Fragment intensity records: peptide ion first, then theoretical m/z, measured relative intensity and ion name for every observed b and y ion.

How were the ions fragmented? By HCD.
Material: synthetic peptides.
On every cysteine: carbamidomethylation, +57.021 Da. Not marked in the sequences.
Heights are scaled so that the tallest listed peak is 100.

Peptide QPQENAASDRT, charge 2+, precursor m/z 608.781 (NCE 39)
226.119	9	b2
276.167	38	y2
391.194	12	y3
478.226	39	y4
549.263	100	y5
620.300	39	y6
734.343	53	y7
863.385	34	y8
991.444	44	y9
1088.497	6	y10

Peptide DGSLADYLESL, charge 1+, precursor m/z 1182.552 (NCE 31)
132.102	8	y1
173.056	4	b2
219.134	20	y2
260.088	98	b3
348.177	13	y3
373.172	53	b4
444.209	87	b5
559.236	100	b6
624.324	9	y5
722.299	86	b7
835.383	28	b8
964.426	13	b9

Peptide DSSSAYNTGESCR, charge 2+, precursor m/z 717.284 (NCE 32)
175.119	4	y1
203.066	14	b2
290.098	3	b3
335.150	4	y2
377.130	3	b4
422.182	22	y3
448.167	9	b5
493.703	2	y8^2
551.224	7	y4
608.246	45	y5
611.231	3	b6
709.293	44	y6
823.336	81	y7
826.321	1	b8
986.400	100	y8
1057.437	35	y9
1144.469	21	y10
1231.501	6	y11

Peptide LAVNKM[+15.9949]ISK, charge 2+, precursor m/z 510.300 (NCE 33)
147.113	35	y1
185.128	100	b2
234.145	38	y2
284.197	8	b3
347.229	14	y3
368.705	27	y6^2
398.240	4	b4
418.239	52	y7^2
437.247	2	b8^2
453.758	69	y8^2
494.264	26	y4
526.335	4	b5
622.359	28	y5
736.402	80	y6
786.454	5	b7
835.471	57	y7
873.486	2	b8
906.508	23	y8

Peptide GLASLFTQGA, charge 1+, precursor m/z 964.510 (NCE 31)
171.113	60	b2
242.150	57	b3
275.135	83	y3
329.182	100	b4
376.183	54	y4
442.266	64	b5
523.251	44	y5
589.334	34	b6

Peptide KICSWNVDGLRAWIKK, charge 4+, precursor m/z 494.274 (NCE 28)
147.113	12	y1
242.186	5	b2
275.208	7	y2
324.543	2	y8^3
338.168	10	b5^2
362.885	2	y9^3
388.292	1	y3
395.189	5	b6^2
395.908	3	y10^3
402.217	12	b3
444.723	2	b7^2
457.800	2	y7^2
486.311	66	y8^2
489.249	14	b4
543.825	100	y9^2
578.303	1	y14^3
593.359	44	y10^2
609.994	4	b15^3
650.380	35	y11^2
675.328	10	b5
743.420	1	y12^2
789.371	20	b6

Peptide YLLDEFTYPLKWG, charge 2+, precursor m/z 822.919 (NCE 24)
262.119	47	y2
277.155	73	b2
390.214	28	y3
503.298	4	y4
505.266	12	b4
600.350	100	y5
634.308	10	b5
684.845	9	y11^2
692.363	2	b11^2
741.387	5	y12^2
763.414	29	y6
781.377	6	b6
785.403	12	b12^2
864.461	23	y7
882.424	9	b7
1011.530	20	y8
1045.488	27	b8
1140.572	15	y9
1142.540	3	b9
1255.625	46	b10
1368.683	46	y11
1383.719	15	b11
1481.767	4	y12

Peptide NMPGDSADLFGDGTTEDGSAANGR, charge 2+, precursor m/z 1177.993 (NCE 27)
175.119	2	y1
232.140	2	y2
246.091	2	b2
346.183	2	y3
417.220	2	y4
488.258	2	y5
575.290	1	y6
632.311	9	y7
747.338	5	y8
876.381	3	y9
901.372	2	b9
977.428	5	y10
978.414	1	y20^2
1048.440	5	b10
1055.451	100	y22^2
1120.972	4	y23^2
1135.497	10	y12
1220.489	2	b12
1250.524	3	y13
1307.546	17	y14
1454.614	12	y15
1567.698	5	y16
1682.725	4	y17
1753.762	2	y18
1840.794	2	y19

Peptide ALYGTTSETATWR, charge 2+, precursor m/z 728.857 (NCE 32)
175.119	14	y1
185.128	43	b2
348.192	7	b3
361.198	12	y2
405.213	4	b4
462.246	18	y3
476.230	2	y8^2
506.261	2	b5
533.283	19	y4
634.331	45	y5
636.796	3	y11^2
763.373	30	y6
850.405	75	y7
951.453	72	y8
1052.501	32	y9
1109.522	100	y10
1272.585	39	y11

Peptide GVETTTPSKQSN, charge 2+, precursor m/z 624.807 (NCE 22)
133.061	21	y1
157.097	18	b2
220.093	25	y2
286.140	15	b3
348.151	6	y3
387.187	18	b4
476.246	3	y4
482.241	3	y9^2
488.235	12	b5
515.264	4	b10^2
546.762	22	y10^2
558.780	17	b11^2
563.278	3	y5
589.283	31	b6
660.331	100	y6
761.379	32	y7
862.427	14	y8
901.463	3	b9
963.474	13	y9
1029.521	11	b10
1092.517	4	y10
1116.553	10	b11

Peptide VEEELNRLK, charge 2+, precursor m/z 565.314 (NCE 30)
147.113	10	y1
229.118	67	b2
260.197	5	y2
322.216	1	y5^2
358.161	12	b3
386.737	4	y6^2
416.298	6	y3
435.719	7	b7^2
451.259	43	y7^2
487.203	7	b4
515.780	55	y8^2
530.341	23	y4
643.425	29	y5
772.468	37	y6
870.432	8	b7
901.510	100	y7
983.516	10	b8
1030.553	26	y8